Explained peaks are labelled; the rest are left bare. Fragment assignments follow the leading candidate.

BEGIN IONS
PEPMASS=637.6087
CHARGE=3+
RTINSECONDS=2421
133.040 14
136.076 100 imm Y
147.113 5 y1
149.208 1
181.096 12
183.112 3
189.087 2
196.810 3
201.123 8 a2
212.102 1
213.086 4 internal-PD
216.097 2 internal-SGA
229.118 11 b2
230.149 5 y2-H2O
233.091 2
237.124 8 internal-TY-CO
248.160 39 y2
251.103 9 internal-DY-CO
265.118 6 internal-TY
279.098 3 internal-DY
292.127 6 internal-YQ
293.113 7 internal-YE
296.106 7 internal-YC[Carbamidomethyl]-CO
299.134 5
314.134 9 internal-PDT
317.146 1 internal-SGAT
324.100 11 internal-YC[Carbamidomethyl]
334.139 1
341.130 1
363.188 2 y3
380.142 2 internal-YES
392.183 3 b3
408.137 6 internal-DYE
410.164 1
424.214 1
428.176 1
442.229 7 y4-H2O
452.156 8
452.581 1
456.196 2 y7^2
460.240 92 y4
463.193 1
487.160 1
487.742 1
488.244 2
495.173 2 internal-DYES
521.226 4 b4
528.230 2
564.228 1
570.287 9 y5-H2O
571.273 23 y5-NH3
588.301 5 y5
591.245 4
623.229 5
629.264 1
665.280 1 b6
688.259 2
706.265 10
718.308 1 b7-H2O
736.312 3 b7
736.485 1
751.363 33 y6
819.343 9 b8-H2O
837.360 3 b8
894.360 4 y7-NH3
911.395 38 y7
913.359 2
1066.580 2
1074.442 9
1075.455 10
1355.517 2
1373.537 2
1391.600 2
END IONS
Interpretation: IDYESGATYC[Carbamidomethyl]YQPDTK 0.99
Chemical formula: C83H119N19O31S | Calculated mass: 1909.8040 Da | Bond coverage: 13 of 15 | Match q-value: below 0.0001 | Protein's organism: Sordaria macrospora | Residues whose order the peaks leave open: I1-D2, S5-G6

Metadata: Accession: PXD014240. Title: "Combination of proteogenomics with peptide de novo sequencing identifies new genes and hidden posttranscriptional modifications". Taxon: Sordaria macrospora. Sample details: strain: R19027 (wild type); genotype: wild type; genome: PRJNA391581; material: mycelium; time: 7 days; medium: BMM liquid medium; method: trypsin digestion, pH 8. Digestion was done with trypsin.